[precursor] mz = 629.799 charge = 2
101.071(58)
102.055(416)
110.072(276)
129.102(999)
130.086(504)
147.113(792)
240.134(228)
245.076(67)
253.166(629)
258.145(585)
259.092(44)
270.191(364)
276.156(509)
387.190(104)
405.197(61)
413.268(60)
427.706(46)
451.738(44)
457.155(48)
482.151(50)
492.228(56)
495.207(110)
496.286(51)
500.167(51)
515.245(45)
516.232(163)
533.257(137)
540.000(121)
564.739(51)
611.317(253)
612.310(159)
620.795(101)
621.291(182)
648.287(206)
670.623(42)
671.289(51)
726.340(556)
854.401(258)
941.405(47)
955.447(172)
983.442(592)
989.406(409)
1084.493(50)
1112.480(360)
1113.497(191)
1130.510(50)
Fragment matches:
mz,ion
101.07,Q immonium
102.06,E immonium
129.10,y1-H2O
130.09,y1-NH3
147.11,y1
245.08,internal ED
253.17,b2-NH3
258.15,y2-H2O
259.09,internal EE
270.19,b2
276.16,y2
387.19,y3-H2O
405.20,y3
427.71,b7++
457.16,internal PEDD
492.23,b8++
495.21,y8++
496.29,b4
515.25,y4-H2O
516.23,y4-NH3
533.26,y4
564.74,y9-NH3++
611.32,b5
620.80,precursor-H2O++
621.29,precursor-NH3++
648.29,y5
726.34,b6
854.40,b7
955.45,a8
983.44,b8
989.41,y8
1084.49,a9
1112.48,b9
Matches:
- IRPEDDQEEK [99%]
Modified residues: none
Chemical formula: C51H83N15O22
Monoisotopic mass: 1257.5837 Da
Cleavages seen: 7 of 9
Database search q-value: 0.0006
Taxon: Giardia intestinalis
Cleavage: one end was not made by the enzyme
Order not shown by the fragments: I1-R2, P3-E4

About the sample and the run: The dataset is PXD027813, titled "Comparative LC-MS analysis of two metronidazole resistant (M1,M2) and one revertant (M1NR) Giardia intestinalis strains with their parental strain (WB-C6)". The sample analysed here came from Giardia lamblia ATCC 50803. The sample: material: trophozoite cells; medium: TYI-S-33; strain: WB-C6; genotype: parental, metronidazole sensitive. Proteolysis was carried out with trypsin. Instrument: Q Exactive Plus (fragmentation by HCD).